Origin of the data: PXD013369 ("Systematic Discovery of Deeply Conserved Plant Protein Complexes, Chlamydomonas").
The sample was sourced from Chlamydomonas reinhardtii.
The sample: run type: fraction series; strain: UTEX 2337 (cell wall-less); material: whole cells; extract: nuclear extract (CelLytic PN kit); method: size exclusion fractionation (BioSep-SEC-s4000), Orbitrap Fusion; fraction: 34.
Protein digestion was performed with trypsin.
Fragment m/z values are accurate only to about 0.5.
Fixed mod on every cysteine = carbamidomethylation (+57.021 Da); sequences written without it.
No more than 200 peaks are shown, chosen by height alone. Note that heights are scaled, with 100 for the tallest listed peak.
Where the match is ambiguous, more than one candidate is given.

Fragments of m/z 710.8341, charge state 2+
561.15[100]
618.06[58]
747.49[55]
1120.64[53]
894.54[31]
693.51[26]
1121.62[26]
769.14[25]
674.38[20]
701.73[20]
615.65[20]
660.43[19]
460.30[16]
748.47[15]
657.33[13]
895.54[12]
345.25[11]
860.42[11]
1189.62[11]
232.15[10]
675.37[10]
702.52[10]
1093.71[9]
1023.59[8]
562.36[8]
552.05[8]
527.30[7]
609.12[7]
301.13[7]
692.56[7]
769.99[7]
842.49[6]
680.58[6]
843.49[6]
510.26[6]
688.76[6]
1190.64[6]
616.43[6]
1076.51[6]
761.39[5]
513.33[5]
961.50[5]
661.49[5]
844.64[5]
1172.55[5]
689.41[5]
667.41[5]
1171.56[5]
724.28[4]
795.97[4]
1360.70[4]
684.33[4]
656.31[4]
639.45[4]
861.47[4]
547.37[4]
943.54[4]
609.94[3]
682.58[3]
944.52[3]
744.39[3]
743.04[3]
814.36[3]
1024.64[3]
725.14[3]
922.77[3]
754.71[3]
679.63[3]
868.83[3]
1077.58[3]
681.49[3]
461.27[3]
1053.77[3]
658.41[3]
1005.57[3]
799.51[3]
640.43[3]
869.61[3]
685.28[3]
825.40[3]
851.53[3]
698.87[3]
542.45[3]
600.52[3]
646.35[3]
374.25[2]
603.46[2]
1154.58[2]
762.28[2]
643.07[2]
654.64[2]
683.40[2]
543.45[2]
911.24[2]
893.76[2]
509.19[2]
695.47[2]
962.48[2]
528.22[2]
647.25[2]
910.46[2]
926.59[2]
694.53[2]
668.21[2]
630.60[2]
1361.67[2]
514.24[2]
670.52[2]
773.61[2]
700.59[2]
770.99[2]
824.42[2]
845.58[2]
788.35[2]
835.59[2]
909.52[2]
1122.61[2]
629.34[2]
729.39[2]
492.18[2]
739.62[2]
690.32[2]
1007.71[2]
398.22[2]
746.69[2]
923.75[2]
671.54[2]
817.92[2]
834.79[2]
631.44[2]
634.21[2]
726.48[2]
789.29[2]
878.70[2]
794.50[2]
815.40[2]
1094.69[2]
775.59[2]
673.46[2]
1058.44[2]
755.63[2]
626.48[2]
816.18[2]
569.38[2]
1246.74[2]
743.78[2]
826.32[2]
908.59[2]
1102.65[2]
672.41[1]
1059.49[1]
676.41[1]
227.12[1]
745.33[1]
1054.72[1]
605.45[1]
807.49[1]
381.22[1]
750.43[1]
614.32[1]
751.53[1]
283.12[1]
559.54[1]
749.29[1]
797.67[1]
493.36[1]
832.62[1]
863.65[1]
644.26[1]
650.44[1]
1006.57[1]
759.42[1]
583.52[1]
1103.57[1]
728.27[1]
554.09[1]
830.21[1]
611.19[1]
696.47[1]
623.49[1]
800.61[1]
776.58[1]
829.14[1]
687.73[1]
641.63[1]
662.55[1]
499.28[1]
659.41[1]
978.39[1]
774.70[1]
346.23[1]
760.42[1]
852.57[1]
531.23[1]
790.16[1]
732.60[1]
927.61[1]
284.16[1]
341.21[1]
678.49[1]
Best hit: ADNPEFSVTDIGR
Certainty: secure, 99%
Other possibilities: none
Modifications: none
Monoisotopic mass: 1419.6630 Da
Error: -6.6 ppm
Intensity explained: 59%
Protein match: HMG box domain-containing protein (CHLRE_11g480950v5, A0A2K3D8P5)
Position in protein: 99-111
Protein's organism: Chlamydomonas reinhardtii
Explained peaks:
ion	m/z
y2	232.15
y3	345.25
y4	460.30
y6	660.43
y7	747.49
y8	894.54
y9	1023.59
y10	1120.64
y10++	561.15
y11++	618.06
b3	301.13
b5	527.30
b6	674.38
b7	761.39
b8	860.42
b9	961.50
b10	1076.51
b11	1189.62
y9-H2O	1005.57
b5-H2O	509.19
b5-NH3	510.26
b6-H2O	656.31
b6-NH3	657.33
b7-NH3	744.39
b8-H2O	842.49
b9-H2O	943.54
b11-H2O	1171.56
b11-NH3	1172.55
a6	646.35
p-H2O++	701.73
y4 M+1	461.27
b5 M+1	528.22
b6-NH3 M+1	658.41
y6 M+1	661.49
b6 M+1	675.37
b7-NH3 M+1	745.33
y7 M+1	748.47
b7 M+1	762.28
b8 M+1	861.47
y8 M+1	895.54
b9 M+1	962.48
y9 M+1	1024.64
b10 M+1	1077.58
y10 M+1	1121.62
b11 M+1	1190.64